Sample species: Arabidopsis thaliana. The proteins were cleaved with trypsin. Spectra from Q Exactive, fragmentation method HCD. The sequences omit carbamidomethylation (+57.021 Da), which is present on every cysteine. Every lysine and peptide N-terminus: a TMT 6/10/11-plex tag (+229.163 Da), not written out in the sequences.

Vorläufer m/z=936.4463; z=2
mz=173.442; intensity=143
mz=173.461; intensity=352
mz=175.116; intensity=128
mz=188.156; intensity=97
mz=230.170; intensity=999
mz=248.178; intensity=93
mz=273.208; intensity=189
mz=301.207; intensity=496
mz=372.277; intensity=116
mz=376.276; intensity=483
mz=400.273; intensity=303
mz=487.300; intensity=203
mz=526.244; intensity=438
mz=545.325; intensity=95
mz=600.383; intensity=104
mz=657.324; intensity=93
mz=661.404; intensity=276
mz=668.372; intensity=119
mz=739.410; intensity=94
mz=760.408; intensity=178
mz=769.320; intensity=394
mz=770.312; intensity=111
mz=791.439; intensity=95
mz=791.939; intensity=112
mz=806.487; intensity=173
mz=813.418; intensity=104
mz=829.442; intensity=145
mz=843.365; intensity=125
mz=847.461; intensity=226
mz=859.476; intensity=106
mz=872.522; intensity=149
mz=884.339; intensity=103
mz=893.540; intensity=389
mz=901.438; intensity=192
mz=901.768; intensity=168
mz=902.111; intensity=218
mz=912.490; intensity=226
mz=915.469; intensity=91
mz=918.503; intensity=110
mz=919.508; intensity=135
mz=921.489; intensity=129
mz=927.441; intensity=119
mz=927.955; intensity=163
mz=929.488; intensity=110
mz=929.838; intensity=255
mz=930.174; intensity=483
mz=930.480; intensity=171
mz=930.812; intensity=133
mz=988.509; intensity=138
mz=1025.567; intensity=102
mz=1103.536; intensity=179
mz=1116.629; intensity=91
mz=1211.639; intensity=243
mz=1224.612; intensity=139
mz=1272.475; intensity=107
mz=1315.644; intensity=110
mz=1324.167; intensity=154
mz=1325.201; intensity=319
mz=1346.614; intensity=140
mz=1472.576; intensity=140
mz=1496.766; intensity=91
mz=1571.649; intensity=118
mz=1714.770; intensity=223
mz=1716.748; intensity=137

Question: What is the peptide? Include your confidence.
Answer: AVSLCVEDQDYMGR (0.99)

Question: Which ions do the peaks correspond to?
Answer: {"y1": 175.116, "a1": 273.208, "b1": 301.207, "a2": 372.277, "b2": 400.273, "b3": 487.300, "y4": 526.244, "b4": 600.383, "b5": 760.408, "y6": 769.320, "b6": 859.476, "y7": 884.339, "precursor-H2O(2+)": 927.441, "b7": 988.509, "b8": 1103.536, "y10": 1272.475, "b10": 1346.614, "y12": 1472.576, "y13": 1571.649}